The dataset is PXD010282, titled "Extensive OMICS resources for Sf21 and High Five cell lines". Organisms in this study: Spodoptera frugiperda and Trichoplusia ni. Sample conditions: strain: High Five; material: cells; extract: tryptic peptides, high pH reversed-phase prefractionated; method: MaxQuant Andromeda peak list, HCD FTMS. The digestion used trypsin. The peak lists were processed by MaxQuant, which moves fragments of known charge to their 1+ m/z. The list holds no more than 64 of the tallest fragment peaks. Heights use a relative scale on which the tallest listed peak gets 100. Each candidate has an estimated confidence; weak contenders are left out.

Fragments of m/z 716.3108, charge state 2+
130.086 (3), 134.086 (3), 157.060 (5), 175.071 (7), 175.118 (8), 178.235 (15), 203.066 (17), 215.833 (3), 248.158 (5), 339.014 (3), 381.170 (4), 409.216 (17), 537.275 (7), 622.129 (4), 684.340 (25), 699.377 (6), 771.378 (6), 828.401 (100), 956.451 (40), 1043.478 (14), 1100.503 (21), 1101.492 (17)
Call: SDEGSQGSFQSFR
Match probability: 0.99
Modifications: none
Chemical formula: C59H86N18O24
Protein match: Uncharacterized protein LOC113505099 (LOC113505099, A0A7E5WSZ9)
Location: 120-132
Protein's organism: Trichoplusia ni
Ions assigned: 175.071 a2 | 175.118 y1 | 203.066 b2 | 409.216 y3 | 537.275 y4 | 684.340 y5 | 771.378 y6 | 828.401 y7 | 956.451 y8 | 1043.478 y9 | 1100.503 y10